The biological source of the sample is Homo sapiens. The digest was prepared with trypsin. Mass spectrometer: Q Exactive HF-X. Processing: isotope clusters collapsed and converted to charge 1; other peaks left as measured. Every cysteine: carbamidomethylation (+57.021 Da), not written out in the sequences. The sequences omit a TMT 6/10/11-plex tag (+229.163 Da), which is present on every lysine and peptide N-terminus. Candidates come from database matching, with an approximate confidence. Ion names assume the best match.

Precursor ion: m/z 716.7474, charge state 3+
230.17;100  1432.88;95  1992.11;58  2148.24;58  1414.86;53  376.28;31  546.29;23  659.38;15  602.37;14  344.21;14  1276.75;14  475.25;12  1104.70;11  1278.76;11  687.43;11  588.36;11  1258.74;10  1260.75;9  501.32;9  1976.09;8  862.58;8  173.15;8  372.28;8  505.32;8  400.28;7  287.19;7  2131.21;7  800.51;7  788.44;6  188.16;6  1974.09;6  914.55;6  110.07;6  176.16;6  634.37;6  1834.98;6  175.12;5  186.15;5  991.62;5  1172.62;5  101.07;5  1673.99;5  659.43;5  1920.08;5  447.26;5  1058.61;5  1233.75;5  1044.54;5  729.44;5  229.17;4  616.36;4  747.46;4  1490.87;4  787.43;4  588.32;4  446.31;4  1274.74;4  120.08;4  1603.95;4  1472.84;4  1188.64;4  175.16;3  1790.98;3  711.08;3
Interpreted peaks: tag ion = 230.17, parent = 2148.24, y1 = 376.28, b3 = 546.29, b4 = 659.38, b1 = 344.21, b2 = 475.25, y5 = 1104.70, y3 = 862.58, y2 = 505.32, y4 = 991.62, imm(Q) = 101.07, y10 = 1673.99, a2 = 447.26, y6 = 1233.75, b7 = 1044.54, b5 = 787.43, y8-NH3 = 1472.84
Top candidate: NMAIQQELEKEK (prob. 99%)
PTMs: only the fixed ones
Error: -1.2 ppm
Backbone bonds with an ion: 11 of 11
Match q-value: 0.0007
Taxon: Homo sapiens
Neutral mass: 2147.220 Da
Order not shown by the fragments: none